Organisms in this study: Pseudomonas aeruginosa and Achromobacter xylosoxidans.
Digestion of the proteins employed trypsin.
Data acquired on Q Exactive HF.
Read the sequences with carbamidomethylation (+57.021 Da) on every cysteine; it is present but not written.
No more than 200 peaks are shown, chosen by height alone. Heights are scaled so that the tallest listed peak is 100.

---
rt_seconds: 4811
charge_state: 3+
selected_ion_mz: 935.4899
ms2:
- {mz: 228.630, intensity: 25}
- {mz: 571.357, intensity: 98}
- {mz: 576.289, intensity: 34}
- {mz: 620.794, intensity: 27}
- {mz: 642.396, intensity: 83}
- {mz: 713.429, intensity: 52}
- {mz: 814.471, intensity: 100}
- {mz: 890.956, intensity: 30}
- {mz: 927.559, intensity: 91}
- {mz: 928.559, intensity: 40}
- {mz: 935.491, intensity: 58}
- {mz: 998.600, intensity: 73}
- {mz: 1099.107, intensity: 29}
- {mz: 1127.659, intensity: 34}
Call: VSFGGQPLYSAVDSAGAAQAITAAPSLVR
Assignment confidence: 0.90
PTMs: none | Formula: C124H198N34O40 | Precursor error: -0.9 ppm | Explained intensity: 81% | Bond coverage: 7 of 28 | From protein: Type IV pilus biogenesis factor PilY1 (pilY1, Q9HVM8) | Protein positions: 899-927 | Taxon: Pseudomonas aeruginosa | Neutral mass: 2803.448 Da
Explained peaks:
571.357: y5
576.289: b6
642.396: y6
713.429: y7
814.471: y8
927.559: y9
928.559: y9 isotope
935.491: precursor+++
998.600: y10